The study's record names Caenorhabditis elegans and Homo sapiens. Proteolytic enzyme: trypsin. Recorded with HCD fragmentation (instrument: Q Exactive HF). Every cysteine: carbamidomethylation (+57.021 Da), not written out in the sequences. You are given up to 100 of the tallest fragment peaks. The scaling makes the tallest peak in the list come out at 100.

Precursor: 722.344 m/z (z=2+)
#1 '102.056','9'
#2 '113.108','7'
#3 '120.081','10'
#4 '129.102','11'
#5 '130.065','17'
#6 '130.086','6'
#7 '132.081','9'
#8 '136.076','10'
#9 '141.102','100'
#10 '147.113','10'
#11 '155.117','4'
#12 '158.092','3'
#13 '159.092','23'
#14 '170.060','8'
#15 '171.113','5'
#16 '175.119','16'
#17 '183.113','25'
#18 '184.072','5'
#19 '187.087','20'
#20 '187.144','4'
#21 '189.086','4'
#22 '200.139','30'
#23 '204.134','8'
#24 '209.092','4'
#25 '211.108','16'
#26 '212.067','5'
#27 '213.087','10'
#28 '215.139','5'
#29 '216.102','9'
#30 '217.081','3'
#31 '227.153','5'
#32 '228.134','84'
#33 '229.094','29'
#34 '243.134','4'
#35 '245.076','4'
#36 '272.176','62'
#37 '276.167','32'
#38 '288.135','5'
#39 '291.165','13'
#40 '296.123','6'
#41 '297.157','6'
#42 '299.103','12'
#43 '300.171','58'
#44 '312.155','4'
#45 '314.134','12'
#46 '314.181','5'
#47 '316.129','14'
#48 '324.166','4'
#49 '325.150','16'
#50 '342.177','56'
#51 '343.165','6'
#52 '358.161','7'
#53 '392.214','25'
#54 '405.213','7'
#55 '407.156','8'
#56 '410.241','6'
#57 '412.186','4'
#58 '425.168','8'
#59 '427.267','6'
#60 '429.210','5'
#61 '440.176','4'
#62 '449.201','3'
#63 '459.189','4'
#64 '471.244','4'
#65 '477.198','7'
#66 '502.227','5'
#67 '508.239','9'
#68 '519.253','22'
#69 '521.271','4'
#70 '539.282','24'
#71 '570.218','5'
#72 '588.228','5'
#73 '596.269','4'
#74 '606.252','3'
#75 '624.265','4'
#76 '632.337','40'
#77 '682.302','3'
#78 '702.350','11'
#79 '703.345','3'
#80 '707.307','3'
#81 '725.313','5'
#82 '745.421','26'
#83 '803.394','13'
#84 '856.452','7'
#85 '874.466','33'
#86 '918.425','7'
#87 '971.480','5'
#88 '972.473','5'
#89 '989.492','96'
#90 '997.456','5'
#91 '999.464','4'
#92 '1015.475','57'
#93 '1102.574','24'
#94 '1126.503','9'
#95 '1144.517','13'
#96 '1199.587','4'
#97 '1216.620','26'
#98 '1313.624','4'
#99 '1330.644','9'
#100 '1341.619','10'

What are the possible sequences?
IWEPDTYFTSGK
Match confidence: fairly confident

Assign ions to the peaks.
102.056 = Imm-E, 120.081 = Imm-F, 129.102 = y1-18, 130.086 = y1-17, 136.076 = Imm-Y, 147.113 = y1, 159.092 = Imm-W, 204.134 = y2, 272.176 = a2, 291.165 = y3, 296.123 = internal PDT-18, 300.171 = b2, 314.134 = internal PDT, 343.165 = y6-17^2+, 392.214 = y4, 412.186 = internal TYF, 429.210 = b3, 477.198 = internal PDTY, 508.239 = y9^2+, 521.271 = y5-18, 539.282 = y5, 624.265 = internal PDTYF, 702.350 = y6, 725.313 = internal PDTYFT, 803.394 = y7, 918.425 = y8, 997.456 = y9-18, 1015.475 = y9, 1126.503 = y10-18, 1144.517 = y10